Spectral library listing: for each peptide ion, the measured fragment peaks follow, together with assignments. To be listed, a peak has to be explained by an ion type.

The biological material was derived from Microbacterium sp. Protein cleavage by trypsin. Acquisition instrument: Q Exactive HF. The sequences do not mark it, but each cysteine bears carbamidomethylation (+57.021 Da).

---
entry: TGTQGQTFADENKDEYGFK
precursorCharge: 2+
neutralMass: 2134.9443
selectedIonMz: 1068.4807
msms:
  230.1149: 0.30  # int. TQ
  242.1136: 0.35  # b3-H2O
  351.2017: 0.44  # y3
  514.2673: 0.51  # y4
  643.3060: 0.78  # y5
  1129.5211: 0.43  # y9
  1244.5481: 0.84  # y10
  1315.5715: 0.92  # y11
  1462.6498: 0.50  # y12
  1563.7035: 1.00  # y13
  1748.7729: 0.47  # y15
Probability: 0.99